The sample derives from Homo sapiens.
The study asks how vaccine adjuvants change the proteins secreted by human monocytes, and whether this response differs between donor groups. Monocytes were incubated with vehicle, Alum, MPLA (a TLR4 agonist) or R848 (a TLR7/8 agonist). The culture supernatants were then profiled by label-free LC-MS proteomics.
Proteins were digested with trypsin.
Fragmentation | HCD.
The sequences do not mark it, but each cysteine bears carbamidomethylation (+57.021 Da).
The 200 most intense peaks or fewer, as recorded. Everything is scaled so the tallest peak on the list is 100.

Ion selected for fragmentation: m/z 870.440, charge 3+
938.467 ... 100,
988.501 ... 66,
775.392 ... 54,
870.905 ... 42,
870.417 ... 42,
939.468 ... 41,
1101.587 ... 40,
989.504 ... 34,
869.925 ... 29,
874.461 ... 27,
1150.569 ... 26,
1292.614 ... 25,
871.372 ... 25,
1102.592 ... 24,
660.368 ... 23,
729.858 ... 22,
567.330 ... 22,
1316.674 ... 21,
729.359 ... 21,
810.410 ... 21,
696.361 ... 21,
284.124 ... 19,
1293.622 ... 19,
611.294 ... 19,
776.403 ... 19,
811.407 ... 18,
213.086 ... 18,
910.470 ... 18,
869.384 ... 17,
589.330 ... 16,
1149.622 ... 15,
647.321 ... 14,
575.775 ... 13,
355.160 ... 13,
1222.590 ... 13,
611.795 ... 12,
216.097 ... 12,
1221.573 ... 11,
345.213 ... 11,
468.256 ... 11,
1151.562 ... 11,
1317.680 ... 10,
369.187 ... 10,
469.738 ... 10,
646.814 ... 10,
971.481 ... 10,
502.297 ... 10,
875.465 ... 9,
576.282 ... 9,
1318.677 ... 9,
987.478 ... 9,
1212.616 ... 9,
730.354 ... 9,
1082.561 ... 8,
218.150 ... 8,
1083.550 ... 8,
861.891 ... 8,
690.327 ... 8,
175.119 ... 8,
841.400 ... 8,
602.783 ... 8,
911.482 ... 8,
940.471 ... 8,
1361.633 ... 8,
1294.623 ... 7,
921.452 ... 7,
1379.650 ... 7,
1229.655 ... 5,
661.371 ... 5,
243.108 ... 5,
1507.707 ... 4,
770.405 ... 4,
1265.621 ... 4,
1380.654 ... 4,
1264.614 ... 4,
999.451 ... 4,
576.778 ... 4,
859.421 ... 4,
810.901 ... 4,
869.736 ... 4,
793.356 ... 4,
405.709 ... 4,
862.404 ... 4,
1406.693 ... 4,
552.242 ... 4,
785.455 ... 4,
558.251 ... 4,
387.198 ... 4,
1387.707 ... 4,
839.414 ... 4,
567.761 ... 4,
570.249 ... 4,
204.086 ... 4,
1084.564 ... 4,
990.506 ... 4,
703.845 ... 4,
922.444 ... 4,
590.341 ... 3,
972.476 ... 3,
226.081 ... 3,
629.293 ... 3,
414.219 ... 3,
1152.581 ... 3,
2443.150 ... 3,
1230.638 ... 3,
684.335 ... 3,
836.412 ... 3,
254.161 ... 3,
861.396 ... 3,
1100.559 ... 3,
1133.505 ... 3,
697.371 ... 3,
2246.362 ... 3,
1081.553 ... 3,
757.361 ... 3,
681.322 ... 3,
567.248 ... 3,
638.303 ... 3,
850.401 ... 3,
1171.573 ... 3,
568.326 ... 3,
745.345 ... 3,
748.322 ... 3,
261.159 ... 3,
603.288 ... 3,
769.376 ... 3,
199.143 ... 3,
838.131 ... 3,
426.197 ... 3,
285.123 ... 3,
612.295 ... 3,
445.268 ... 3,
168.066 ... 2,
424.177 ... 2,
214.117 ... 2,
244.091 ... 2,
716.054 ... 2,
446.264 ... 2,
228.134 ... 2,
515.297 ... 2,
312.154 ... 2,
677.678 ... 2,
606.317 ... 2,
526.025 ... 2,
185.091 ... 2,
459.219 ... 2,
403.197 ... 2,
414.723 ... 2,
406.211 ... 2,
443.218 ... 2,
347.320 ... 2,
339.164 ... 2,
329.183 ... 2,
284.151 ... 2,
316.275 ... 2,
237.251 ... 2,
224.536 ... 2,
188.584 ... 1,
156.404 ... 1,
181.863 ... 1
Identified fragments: y(2) 218.15, y(5) 502.30, y(6) 589.33, y(7) 660.37, y(8) 775.39, y(9) 874.46, y(10) 988.50, y(11) 1101.59, y(12) 1229.66, y(13) 1316.67, y(14) 1387.71, b(2) 254.16, b(3) 369.19, b(4) 468.26, b(5) 567.33, b(6) 696.36, b(7) 810.41, b(7)^2 405.71, b(8) 938.47, b(8)^2 469.74, b(10)^2 575.78, b(11) 1221.57, b(11)^2 611.29, b(12) 1292.61, b(12)^2 646.81, b(13) 1379.65, b(13)^2 690.33, b(14) 1507.71, b(15)^2 810.90, y(10)-NH3 971.48, y(12)-NH3 1212.62, y(12)-H2O^2 606.32, b(8)-NH3 921.45, b(10)-NH3 1133.51, b(11)-NH3^2 602.78, b(12)-NH3^2 638.30, b(13)-H2O 1361.63, b(13)-H2O^2 681.32, b(14)-H2O^2 745.35, b(16)-NH3^2 859.42, b(24)-H2O^2 1222.59, a(8) 910.47, int(PD-CO) 185.09, int(VV) 199.14, int(PD) 213.09, int(NV) 214.12, int(SQ) 216.10, int(EN-H2O) 226.08, int(LN) 228.13, int(NQ) 243.11, int(EN) 244.09, int(PDA) 284.12, int(PDV) 312.15, int(SQL) 329.18, int(PDAA) 355.16, int(PDAASQ) 570.25, b(7)^2 M+1 406.21, b(10)^2 M+1 576.28, b(11)-NH3^2 M+1 603.29, b(11)^2 M+1 611.80, b(11)^2 M+2 612.30, b(12)^2 M+1 647.32, y(7) M+1 661.37, b(6) M+1 697.37, b(15)^2 M+1 811.41, y(9) M+1 875.47, b(8) M+1 939.47, b(8) M+2 940.47, y(10) M+1 989.50, y(10) M+2 990.51, y(11) M+1 1102.59, b(12) M+1 1293.62, b(12) M+2 1294.62, y(13) M+1 1317.68, y(13) M+2 1318.68, b(13) M+1 1380.65
Candidate: RPDVVENQPDAASQLNVDASGNLAK isolated at M+1, probability 90%
Molecular formula: C108H178N34O41
Calculated mass: 2607.2889 Da
Bond coverage: 19 of 24
From protein: Methionine adenosyltransferase 2 subunit beta (MAT2B, Q9NZL9)
Measured neutral mass: 2608.298 Da (M+1 peak)
Order not fixed by the main ion series: R1-P2, P9-D10, G21-L23, A24-K25